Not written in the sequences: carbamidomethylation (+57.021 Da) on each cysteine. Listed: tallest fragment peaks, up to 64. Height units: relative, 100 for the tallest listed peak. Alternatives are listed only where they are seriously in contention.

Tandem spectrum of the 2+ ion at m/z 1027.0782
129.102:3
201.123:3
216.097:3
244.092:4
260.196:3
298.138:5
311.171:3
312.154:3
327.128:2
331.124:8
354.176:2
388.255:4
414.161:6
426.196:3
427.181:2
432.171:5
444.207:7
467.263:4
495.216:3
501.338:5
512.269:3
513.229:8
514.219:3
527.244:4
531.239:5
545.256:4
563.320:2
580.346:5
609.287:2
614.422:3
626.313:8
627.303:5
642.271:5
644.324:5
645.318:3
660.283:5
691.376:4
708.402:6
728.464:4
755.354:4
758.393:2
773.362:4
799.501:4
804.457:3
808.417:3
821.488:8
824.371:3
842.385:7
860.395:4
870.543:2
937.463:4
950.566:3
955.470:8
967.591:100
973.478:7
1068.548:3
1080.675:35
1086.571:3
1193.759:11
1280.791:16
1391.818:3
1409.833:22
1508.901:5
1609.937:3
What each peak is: 260.196 = y2 +IK | 388.255 = y3 +Q | 501.338 = y4 +L | 614.422 = y5 +L | 728.464 = y6 +N | 799.501 = y7 +A | 870.543 = y8 +A | 967.591 = y9 +P | 1080.675 = y10 +L | 1193.759 = y11 +L | 1280.791 = y12 +S | 1409.833 = y13 +E | 1508.901 = y14 +V | 1609.937 = y15 +T | 201.123 = b2 +IS | 444.207 = b4 +QD | 545.256 = b5 +T | 644.324 = b6 +V | 773.362 = b7 +E | 860.395 = b8 +S | 973.478 = b9 +L | 1086.571 = b10 +L | 129.102 = y1-18 | 950.566 = y9-17 | 1391.818 = y13-18 | 311.171 = b3-18 | 312.154 = b3-17 | 426.196 = b4-18 | 427.181 = b4-17 | 527.244 = b5-18 | 626.313 = b6-18 | 627.303 = b6-17 | 755.354 = b7-18 | 842.385 = b8-18 | 955.470 = b9-18 | 1068.548 = b10-18 | 216.097 = internal SQ | 244.092 = internal QD | 331.124 = internal SQD | 354.176 = internal PAAN | 432.171 = internal SQDT | 467.263 = internal PAANL | 580.346 = internal PAANLL
Interpretation: ISQDTVESLLPAANLLQIK
Confidence: confident, 99%
PTMs: none | Formula: C91H157N23O30 | Calculated mass: 2052.1467 Da | Error: -2.3 ppm | Share of listed intensity explained: 80% | Protein: Kelch-like protein 28 (KLHL28, Q9NXS3) | Species: Homo sapiens | Observed mass: 2052.142 Da

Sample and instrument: Material from Homo sapiens was analysed. Frag. method: HCD.